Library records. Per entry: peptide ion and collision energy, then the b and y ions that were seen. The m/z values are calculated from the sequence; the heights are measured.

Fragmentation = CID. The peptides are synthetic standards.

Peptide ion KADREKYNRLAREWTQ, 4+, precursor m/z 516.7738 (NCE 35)
147.076:1.8 y1+
158.087:0.1 b3++
200.139:0.4 b2+
243.473:0.5 b6+++
248.124:1.9 y2+
300.659:1.3 b5++
315.166:2.0 b3+
360.177:0.2 y5++
364.706:1.7 b6++
387.876:2.4 b9+++
425.570:0.6 b10+++
434.203:3.5 y3+
452.238:1.2 y7++
488.928:4.3 y11+++
503.259:8.1 b8++
530.288:2.7 y8++
531.943:1.1 y12+++
563.246:1.0 y4+
587.310:4.3 y9++
606.324:1.9 b14+++
637.852:2.1 b10++
640.006:100.0 b15+++
668.841:10.7 y10++
673.370:1.4 b11++
719.347:1.2 y5+
728.405:0.6 b6+
732.889:9.8 y11++
751.421:0.3 b12++
790.384:1.4 y6+
797.410:6.1 y12++
903.468:3.8 y7+
959.506:0.1 b15++
1005.511:0.1 b8+
1059.569:0.2 y8+
1161.612:0.1 b9+
1173.612:0.1 y9+
1274.696:0.1 b10+

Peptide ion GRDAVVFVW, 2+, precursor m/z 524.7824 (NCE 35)
205.097:41.8 y1+
214.130:0.1 b2+
250.135:0.1 b5++
304.166:15.1 y2+
329.157:0.3 b3+
373.203:6.4 b7++
400.194:1.6 b4+
422.737:49.0 b8++
451.234:19.2 y3+
496.272:7.0 y8++
499.262:10.1 b5+
550.302:7.1 y4+
598.331:27.9 b6+
649.371:0.4 y5+
720.408:0.1 y6+
745.399:24.8 b7+
835.435:0.2 y7+
844.468:100.0 b8+

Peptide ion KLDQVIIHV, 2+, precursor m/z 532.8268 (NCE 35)
241.160:0.3 y4++
242.186:2.3 b2+
243.140:0.9 b4++
255.145:11.7 y2+
349.216:3.2 b6++
357.213:4.4 b3+
368.229:6.4 y3+
405.758:1.5 b7++
412.237:1.6 y7++
474.287:100.0 b8++
481.313:6.4 y4+
485.272:4.6 b4+
580.382:2.9 y5+
584.340:3.5 b5+
697.424:7.2 b6+
708.440:3.5 y6+
810.508:30.7 b7+
823.467:11.9 y7+
936.551:8.5 y8+
947.567:6.9 b8+

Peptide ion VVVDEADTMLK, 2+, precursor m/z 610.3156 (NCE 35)
199.144:7.1 b2+
260.197:2.3 y2+
298.213:3.8 b3+
304.160:0.6 y5++
391.237:2.7 y3+
404.199:1.4 y7++
413.239:2.6 b4+
492.285:11.1 y4+
511.247:12.6 y9++
542.282:100.0 b5+
613.319:0.6 b6+
678.349:8.1 y6+
728.346:2.6 b7+
807.392:6.0 y7+
829.394:2.1 b8+
922.419:17.4 y8+
960.434:3.2 b9+
1021.487:44.3 y9+
1073.518:9.4 b10+
1120.555:0.8 y10+

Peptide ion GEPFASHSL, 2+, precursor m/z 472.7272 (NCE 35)
187.071:2.8 b2+
219.134:0.5 y2+
284.124:0.3 b3+
331.169:0.1 y6++
356.193:0.6 y3+
379.695:100.0 y7++
407.180:1.3 b8++
431.193:0.9 b4+
443.225:1.9 y4+
444.217:0.4 y8++
502.230:1.5 b5+
514.262:1.6 y5+
589.262:0.5 b6+
661.330:1.0 y6+
726.321:0.6 b7+
758.383:10.2 y7+
813.353:0.5 b8+

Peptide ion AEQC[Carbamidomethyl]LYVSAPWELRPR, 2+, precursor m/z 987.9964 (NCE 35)
329.146:2.3 b3+
428.273:3.4 y3+
489.176:4.9 b4+
541.357:32.0 y4+
556.304:4.4 y9++
602.260:7.8 b5+
605.838:3.8 y10++
670.399:4.2 y5+
687.370:9.1 y11++
743.912:11.6 y12++
765.324:11.2 b6+
823.927:32.0 y13++
852.414:6.6 b14++
856.479:5.1 y6+
864.392:6.7 b7+
887.956:100.0 y14++
951.424:13.1 b8+
952.478:9.3 y15++
953.532:33.3 y7+
1022.461:5.9 b9+
1024.569:10.9 y8+
1111.601:23.1 y9+
1119.514:3.2 b10+
1210.669:9.8 y10+
1305.593:1.6 b11+
1373.732:7.7 y11+
1434.636:2.2 b12+
1486.817:3.9 y12+
1547.720:0.6 b13+
1703.821:14.2 b14+
1774.906:0.4 y14+
1800.874:3.8 b15+

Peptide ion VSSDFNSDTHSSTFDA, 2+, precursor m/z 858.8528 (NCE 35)
274.140:0.2 b3+
352.150:4.7 y3+
389.167:4.8 b4+
453.198:5.6 y4+
534.217:1.2 y10++
536.235:4.0 b5+
540.230:1.8 y5+
589.241:0.8 b11++
591.239:1.9 y11++
627.262:3.2 y6+
650.278:7.4 b6+
664.773:3.3 y12++
683.281:6.5 b13++
722.287:3.6 y13++
737.310:2.6 b7+
756.815:33.7 b14++
764.321:9.6 y7+
765.803:19.3 y14++
809.319:10.6 y15++
814.329:100.0 b15++
865.369:3.7 y8+
953.385:1.7 b9+
980.396:10.9 y9+
1067.428:20.6 y10+
1090.444:5.0 b10+
1177.476:3.8 b11+
1181.471:16.2 y11+
1264.508:20.3 b12+
1328.539:7.7 y12+
1365.555:12.0 b13+
1443.566:3.6 y13+
1512.624:2.7 b14+
1530.598:3.2 y14+
1617.630:0.2 y15+
1627.651:0.2 b15+